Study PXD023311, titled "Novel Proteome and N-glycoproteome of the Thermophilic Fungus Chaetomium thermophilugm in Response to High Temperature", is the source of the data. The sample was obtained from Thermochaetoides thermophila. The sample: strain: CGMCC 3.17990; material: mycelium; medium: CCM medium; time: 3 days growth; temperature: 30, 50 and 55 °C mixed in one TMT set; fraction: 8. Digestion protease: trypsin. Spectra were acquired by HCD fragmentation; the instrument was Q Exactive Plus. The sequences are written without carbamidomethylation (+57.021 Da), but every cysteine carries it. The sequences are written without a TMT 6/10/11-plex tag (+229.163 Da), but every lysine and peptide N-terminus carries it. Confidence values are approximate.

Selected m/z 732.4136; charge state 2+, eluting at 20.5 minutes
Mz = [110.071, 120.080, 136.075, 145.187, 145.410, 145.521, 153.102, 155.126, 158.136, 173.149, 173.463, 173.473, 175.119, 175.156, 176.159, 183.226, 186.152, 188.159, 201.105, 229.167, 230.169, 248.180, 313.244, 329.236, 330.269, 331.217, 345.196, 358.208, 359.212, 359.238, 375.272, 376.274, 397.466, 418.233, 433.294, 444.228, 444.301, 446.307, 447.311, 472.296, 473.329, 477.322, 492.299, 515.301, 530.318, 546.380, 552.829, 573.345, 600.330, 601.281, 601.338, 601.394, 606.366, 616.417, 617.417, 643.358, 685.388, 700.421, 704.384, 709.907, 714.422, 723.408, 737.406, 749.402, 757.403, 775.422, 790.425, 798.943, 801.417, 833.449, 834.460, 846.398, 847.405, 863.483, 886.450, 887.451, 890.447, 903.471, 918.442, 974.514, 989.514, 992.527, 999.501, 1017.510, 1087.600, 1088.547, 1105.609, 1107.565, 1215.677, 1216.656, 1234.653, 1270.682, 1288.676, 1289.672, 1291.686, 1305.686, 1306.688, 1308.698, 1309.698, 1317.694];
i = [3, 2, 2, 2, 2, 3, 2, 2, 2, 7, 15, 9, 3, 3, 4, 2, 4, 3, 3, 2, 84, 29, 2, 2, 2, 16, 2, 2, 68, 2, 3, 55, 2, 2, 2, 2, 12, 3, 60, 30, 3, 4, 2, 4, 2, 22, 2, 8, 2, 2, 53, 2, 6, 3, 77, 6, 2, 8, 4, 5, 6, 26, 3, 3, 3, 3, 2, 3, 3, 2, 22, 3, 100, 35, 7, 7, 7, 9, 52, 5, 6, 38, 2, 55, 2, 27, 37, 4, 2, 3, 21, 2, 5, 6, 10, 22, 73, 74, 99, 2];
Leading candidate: EIEMDAVAK, 99%
PTMs: only the fixed ones | Formula: C58[13C]8H112N12[15N]2O20S | Monoisotopic mass: 1462.8107 Da | Precursor error: +1.3 ppm | Share of listed intensity explained: 60% | Stretches of unproven order: M4-D5
Ion assignments:
ion	m/z
y1	376.274
y2	447.311
y3	546.380
y4	617.417
y6	863.483
y7	992.527
y8	1105.609
b1	359.212
b2	472.296
b3	601.338
b5	847.405
b6	918.442
b7	1017.510
b8	1088.547
y5-NH3^2+	358.208
y7-H2O	974.514
y8-H2O	1087.600
b7-H2O	999.501
a1	331.217
a2	444.301
a3	573.345
a6	890.447
a7	989.514
precursor-H2O^2+	723.408
cleaved tag	230.169